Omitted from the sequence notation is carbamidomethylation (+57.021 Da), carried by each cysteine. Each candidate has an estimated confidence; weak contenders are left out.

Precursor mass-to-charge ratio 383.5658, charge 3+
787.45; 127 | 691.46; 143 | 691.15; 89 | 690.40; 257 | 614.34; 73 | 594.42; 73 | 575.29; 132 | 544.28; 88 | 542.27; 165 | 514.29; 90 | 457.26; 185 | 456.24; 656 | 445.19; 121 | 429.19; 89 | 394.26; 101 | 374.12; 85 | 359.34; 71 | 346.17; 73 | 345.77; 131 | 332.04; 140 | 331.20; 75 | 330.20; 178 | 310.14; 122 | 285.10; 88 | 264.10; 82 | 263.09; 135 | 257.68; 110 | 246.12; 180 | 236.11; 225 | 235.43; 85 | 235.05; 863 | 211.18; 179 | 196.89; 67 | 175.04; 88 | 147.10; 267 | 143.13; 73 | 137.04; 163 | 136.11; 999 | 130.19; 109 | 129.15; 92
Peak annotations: {"147.10": "y1 +K", "246.12": "y2 +V", "359.34": "y3 +L", "456.24": "y4 +P", "690.40": "y6 +PH", "345.77": "y6^2", "787.45": "y7 +P", "394.26": "y7^2", "263.09": "b2 +VY", "235.05": "a2", "136.11": "imm. Y", "457.26": "y4 13C"}
Likeliest peptide: VYVPPHPLVK (firm, 99%)
Mods: none; Chemical formula: C57H89N13O12; Theoretical neutral mass: 1147.6754 Da; Precursor error: +0.2 ppm; Intensity explained: 56%; Bonds covered: 7 of 9; Taxon: Trichodesmium erythraeum; Neutral mass: 1147.676 Da

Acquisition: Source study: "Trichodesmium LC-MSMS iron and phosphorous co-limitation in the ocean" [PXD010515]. Species: Trichodesmium erythraeum IMS101. Conditions of this sample: strain: IMS101. Proteins were digested with trypsin. Instrument used: Orbitrap Fusion. The fragment scans are low resolution (about ±0.5 m/z).